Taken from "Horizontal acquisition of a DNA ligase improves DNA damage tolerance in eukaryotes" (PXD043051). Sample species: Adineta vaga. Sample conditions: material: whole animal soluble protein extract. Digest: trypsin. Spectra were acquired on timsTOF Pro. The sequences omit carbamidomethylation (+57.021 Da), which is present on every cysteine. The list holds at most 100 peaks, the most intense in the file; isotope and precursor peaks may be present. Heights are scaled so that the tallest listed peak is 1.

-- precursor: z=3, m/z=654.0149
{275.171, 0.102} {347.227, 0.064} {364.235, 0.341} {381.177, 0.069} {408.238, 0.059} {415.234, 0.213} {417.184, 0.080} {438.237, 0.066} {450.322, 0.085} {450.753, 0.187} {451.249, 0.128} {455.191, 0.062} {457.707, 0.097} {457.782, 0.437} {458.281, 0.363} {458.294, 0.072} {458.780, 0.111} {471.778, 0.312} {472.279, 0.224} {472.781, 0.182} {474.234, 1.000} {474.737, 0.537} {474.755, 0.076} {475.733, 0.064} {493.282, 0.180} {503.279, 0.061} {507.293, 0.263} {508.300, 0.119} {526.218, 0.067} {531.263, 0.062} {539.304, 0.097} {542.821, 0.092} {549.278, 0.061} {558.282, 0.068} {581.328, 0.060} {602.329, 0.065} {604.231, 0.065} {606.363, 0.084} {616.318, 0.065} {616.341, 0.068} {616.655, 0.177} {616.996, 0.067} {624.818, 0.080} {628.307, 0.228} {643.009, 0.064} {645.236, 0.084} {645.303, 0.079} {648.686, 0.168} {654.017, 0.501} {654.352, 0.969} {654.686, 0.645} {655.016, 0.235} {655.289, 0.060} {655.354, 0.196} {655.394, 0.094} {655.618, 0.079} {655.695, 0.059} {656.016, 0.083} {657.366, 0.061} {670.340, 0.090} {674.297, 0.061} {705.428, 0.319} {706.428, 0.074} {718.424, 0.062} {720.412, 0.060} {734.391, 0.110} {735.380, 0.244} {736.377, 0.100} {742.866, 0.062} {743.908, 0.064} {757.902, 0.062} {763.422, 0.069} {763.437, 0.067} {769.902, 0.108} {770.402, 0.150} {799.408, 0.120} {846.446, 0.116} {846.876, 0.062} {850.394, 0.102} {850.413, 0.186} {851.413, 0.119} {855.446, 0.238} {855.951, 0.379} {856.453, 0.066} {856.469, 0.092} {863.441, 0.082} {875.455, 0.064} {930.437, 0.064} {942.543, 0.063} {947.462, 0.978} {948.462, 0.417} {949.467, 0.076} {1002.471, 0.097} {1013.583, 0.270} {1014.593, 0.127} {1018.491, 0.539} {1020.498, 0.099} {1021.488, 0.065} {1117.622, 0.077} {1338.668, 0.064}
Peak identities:
  474.234 y8²⁺
  947.462 y8
  654.352 prec³⁺ iso1
  654.686 prec³⁺ iso2
  1018.491 y9
  474.737 y8²⁺ iso1
  654.017 prec³⁺
  948.462 y8 iso1
  855.951 y16²⁺ iso1
  364.235 b3
  705.428 b6
  471.778 b9²⁺
  1013.583 b10
  507.293 b10²⁺
  735.380 y6
  855.446 y16²⁺
  655.016 prec³⁺ iso3
  628.307 y12²⁺
  472.279 b9²⁺ iso1
  850.413 y7
  472.781 b9²⁺ iso2
  493.282 y4
  770.402 b15²⁺ iso1
  1014.593 b10 iso1
  851.413 y7 iso1
  846.446 y16-H2O²⁺
  734.391 b14²⁺
  769.902 b15²⁺
  275.171 y2
  736.377 y6 iso1
  606.363 b5
  949.467 y8 iso2
  706.428 b6 iso1
  381.177 PAPD internal
  558.282 y10²⁺
  856.453 y16²⁺ iso2
  616.318 y17³⁺
  930.437 y8-NH3
  942.543 b9
  455.191 PDNQ internal
  549.278 y10-H2O²⁺
Plausible peptides: {"LHIIEVGT[-18.0106]PAPDNQAFQK": "toss-up, 60%", "LHILEVGT[-18.0106]PAPDNQAFQK": "long shot, 25%"}
The sequence fits with Ile and with Leu.
Measured neutral mass: 1959.023 Da